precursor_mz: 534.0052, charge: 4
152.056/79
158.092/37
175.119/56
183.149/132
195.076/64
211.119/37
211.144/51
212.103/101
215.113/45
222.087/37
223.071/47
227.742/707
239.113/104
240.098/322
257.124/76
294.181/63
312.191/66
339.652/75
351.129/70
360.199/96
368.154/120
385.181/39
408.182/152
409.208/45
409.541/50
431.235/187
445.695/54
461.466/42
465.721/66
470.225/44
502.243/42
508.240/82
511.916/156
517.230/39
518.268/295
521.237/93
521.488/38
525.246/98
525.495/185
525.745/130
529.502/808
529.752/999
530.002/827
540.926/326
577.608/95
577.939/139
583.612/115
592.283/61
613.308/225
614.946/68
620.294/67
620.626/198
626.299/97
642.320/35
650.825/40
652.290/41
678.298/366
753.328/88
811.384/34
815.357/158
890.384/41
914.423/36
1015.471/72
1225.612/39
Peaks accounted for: 175.119: y1, 360.199: y4, 431.235: y5, 518.268: y6, 678.298: y7, 339.652: y7^2+, 815.357: y8, 408.182: y8^2+, 914.423: y9, 1015.471: y10, 508.240: y10^2+, 1225.612: y12, 613.308: y12^2+, 409.208: y12^3+, 511.916: y15^3+, 540.926: y16^3+, 583.612: y17^3+, 626.299: y18^3+, 257.124: b2, 385.181: b3, 158.092: y1-NH3, 215.113: y2-NH3, 239.113: b2-H2O, 240.098: b2-NH3, 368.154: b3-NH3, 753.328: b7-H2O, 890.384: b8-H2O, 445.695: b8-H2O^2+, 650.825: b12-H2O^2+, 529.502: precursor-H2O^4+, 529.752: precursor-NH3^4+, 183.149: int PI-CO, 211.144: int PI, 294.181: int PIT-H2O, 312.191: int PIT, 409.541: y12^3+ isotope, 530.002: precursor-NH3^4+ isotope
Candidate: QQQQSGNHPITVHC[Carbamidomethyl]SAGAGR (near certain)
Mods: carbamidomethylation on C14
Molecular formula: C85H137N33O30S
Calculated monoisotopic mass: 2131.9930 Da
Error: -0.6 ppm
Share of listed intensity explained: 71%
Bonds covered: 13 of 19
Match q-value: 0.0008
Neutral mass: 2131.992 Da

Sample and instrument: Digestion was done with trypsin. The experiment used HCD for fragmentation.